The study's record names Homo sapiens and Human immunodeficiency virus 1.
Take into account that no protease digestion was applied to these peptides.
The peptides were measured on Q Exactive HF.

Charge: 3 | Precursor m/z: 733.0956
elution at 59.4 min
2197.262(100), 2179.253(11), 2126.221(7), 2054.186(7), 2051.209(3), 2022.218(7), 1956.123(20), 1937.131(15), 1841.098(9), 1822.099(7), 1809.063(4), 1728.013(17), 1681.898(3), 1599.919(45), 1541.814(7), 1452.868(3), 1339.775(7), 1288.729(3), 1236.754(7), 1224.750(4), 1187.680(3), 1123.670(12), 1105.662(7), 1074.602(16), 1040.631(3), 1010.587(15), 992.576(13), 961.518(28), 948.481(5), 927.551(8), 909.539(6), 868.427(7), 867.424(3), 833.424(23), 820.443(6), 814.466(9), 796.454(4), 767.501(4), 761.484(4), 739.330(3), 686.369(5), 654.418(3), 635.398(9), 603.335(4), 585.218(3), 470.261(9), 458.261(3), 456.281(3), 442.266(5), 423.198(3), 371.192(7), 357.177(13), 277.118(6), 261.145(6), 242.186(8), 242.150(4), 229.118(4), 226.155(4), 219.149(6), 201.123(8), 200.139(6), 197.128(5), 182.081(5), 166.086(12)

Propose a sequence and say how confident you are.
  AAVDLKPTLTIIKTEKVDLE (confidence 99%)

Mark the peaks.
y2 at 261.145, y5 at 603.335, y7 at 833.424, y8 at 961.518, y9 at 1074.602, y10 at 1187.680, y11 at 1288.729, y14 at 1599.919, y15 at 1728.013, y16 at 1841.098, y17 at 1956.123, y19 at 2126.221, b3 at 242.150, b4 at 357.177, b5 at 470.261, b8 at 796.454, b9 at 909.539, b10 at 1010.587, b11 at 1123.670, b12 at 1236.754, b17 at 1822.099, b18 at 1937.131, b10-H2O at 992.576, b11-H2O at 1105.662, a5 at 442.266, p at 2197.262, int. DL-CO at 201.123, int. KP at 226.155, int. DL at 229.118, int. LK at 242.186, int. VDLK at 456.281, int. TEKV at 458.261

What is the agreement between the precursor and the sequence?
The calculated value is m/z 733.0945, and the resulting error is +1.5 ppm.

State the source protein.
Protein C-ets-1 (ETS1, P14921, Homo sapiens), residues 3 to 22.